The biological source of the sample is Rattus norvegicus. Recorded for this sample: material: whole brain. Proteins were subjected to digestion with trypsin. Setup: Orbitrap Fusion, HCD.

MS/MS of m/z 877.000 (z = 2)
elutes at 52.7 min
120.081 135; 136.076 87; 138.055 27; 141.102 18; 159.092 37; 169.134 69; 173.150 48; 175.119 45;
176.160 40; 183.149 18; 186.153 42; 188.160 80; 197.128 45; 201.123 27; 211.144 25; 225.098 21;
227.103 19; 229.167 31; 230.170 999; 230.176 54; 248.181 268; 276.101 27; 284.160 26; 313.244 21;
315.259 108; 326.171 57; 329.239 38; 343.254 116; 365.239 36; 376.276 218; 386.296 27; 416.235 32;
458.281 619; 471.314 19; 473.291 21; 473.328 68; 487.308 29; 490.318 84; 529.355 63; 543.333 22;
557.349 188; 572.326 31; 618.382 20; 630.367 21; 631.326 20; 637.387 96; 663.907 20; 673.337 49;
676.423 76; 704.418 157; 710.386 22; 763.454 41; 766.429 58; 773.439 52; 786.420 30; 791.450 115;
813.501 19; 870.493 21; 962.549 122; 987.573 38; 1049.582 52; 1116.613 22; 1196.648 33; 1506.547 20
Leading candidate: [TMT6plex]-IDVFSPVEFNK[TMT6plex] (99%)
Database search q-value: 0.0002 | Protein: Vacuolar protein sorting-associated protein 51 homolog (Vps51, A6HZC7) | Species: Rattus norvegicus
Assignments: [(120.081, "Imm-F"), (169.134, "internal-PV-CO"), (197.128, "internal-PV"), (230.170, "tag ion"), (284.160, "internal-SPV"), (315.259, "a(1)"), (326.171, "internal-PVE"), (343.254, "b(1)"), (376.276, "y(1)"), (458.281, "b(2)"), (473.291, "y(2)-NH3"), (490.318, "y(2)"), (529.355, "a(3)"), (557.349, "b(3)"), (637.387, "y(3)"), (676.423, "a(4)"), (704.418, "b(4)"), (763.454, "a(5)"), (766.429, "y(4)"), (773.439, "b(5)-H2O"), (791.450, "b(5)"), (870.493, "b(6)-H2O"), (962.549, "y(6)"), (987.573, "b(7)"), (1049.582, "y(7)"), (1116.613, "b(8)"), (1196.648, "y(8)")]